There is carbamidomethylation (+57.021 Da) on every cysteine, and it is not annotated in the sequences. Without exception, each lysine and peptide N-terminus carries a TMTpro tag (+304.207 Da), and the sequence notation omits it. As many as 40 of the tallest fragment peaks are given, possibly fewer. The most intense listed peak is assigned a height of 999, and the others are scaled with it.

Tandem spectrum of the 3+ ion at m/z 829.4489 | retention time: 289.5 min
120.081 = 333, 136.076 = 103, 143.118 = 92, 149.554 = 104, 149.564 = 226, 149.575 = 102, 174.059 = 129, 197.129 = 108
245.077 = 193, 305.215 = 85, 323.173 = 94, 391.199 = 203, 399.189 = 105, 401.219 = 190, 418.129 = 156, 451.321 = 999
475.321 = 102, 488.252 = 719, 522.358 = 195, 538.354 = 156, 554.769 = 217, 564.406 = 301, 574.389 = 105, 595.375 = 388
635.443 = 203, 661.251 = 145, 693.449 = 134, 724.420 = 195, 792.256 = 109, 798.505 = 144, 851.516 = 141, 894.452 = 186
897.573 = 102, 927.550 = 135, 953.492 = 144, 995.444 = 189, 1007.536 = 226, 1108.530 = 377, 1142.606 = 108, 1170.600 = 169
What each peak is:
| m/z | ion |
|---|---|
| 451.321 | y1 |
| 1108.530 | b7 |
| 120.081 | imm(F) |
| 635.443 | y3 |
| 522.358 | y2 |
| 995.444 | b6 |
| 851.516 | y5 |
| 305.215 | intact tag |
Peptide candidates:
- ASCEENLPVFIASELAK, probability 90%
Modifications: only the fixed ones | Bonds covered: 6 of 16 | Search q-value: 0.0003 | Organism: Mus musculus | Neutral mass: 2485.325 Da

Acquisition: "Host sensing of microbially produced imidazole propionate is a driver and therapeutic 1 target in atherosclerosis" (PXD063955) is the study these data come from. The sample under study is from Mus musculus. Cells lysed in 2% SDS/TCEP buffer with protease and phosphatase inhibitors, boiled, clarified; protein digested and analysed by LC-MS/MS on an Orbitrap Fusion, likely isobaric-labelled multiplexes with peptide fractions. For digestion, trypsin was used. Setup: Orbitrap Fusion, HCD.